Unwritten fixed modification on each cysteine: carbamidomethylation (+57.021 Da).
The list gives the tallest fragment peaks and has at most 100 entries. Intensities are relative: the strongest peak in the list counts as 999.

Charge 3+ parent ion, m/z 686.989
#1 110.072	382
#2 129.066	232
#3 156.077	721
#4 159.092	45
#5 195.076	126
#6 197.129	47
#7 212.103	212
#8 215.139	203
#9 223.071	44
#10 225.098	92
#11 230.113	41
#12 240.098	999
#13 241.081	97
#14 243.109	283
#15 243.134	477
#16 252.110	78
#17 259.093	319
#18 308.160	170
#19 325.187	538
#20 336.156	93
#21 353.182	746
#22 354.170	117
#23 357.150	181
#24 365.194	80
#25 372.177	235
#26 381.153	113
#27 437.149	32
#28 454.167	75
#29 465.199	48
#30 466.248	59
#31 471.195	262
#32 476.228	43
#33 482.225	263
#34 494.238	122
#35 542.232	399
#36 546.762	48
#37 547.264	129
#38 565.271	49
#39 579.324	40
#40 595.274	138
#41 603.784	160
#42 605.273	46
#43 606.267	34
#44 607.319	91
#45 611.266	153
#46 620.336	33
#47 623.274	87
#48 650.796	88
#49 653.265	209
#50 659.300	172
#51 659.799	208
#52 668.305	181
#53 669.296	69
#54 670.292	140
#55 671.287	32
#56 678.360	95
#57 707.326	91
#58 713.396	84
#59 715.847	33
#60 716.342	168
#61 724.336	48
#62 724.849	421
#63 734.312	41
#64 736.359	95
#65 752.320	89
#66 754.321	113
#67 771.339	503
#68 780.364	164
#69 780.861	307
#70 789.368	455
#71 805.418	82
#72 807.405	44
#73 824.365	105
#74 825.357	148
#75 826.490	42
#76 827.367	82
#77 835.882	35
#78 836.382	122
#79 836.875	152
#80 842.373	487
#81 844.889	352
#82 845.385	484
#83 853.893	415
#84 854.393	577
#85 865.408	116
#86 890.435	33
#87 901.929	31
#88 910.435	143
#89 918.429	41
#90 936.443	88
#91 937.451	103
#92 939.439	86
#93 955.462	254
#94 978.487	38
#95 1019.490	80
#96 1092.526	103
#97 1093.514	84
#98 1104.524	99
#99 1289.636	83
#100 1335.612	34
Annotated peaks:
156.077 y1 +H
243.109 y2 +S
357.150 y3 +N
471.195 y4 +N
542.232 y5 +A
670.292 y6 +Q
771.339 y7 +T
842.373 y8 +A
955.462 y9 +L
1092.526 y10 +H
546.762 y10^2
603.784 y11^2 +N
1335.612 y12 +E
668.305 y12^2
724.849 y13^2 +L
789.368 y14^2 +E
853.893 y15^2 +E
910.435 y16^2 +I
240.098 b2 +(pyro)-QQ
353.182 b3 +I
482.225 b4 +E
611.266 b5 +E
225.098 y2-H2O
454.167 y4-NH3
653.265 y6-NH3
824.365 y8-H2O
825.357 y8-NH3
937.451 y9-H2O
595.274 y11-NH3^2
659.300 y12-H2O^2
659.799 y12-NH3^2
715.847 y13-H2O^2
716.342 y13-NH3^2
780.364 y14-H2O^2
780.861 y14-NH3^2
844.889 y15-H2O^2
845.385 y15-NH3^2
901.929 y16-NH3^2
223.071 b2-NH3
336.156 b3-NH3
465.199 b4-NH3
707.326 b6-NH3
212.103 a2
325.187 a3
215.139 IE-CO internal
230.113 TQ internal
241.081 EE-H2O internal
243.134 IE internal
252.110 NH internal
259.093 EE internal
365.194 NHL internal
372.177 IEE internal
381.153 ENH internal
494.238 LENH internal
110.072 immonium H
854.393 y15^2 M+1
First choice: (pyro)-QQIEELENHLATQANNSH
Probability: 0.99
Competing matches: none
Matched intensity: 80%
Bond coverage: 16 of 17
From protein: Nucleoporin p58/p45 (NUP58, Q9BVL2)
Precursor neutral mass: 2057.945 Da
Residues the ladder does not order: Q1-Q2

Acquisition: The analysed material came from Homo sapiens. How were the ions fragmented? By HCD.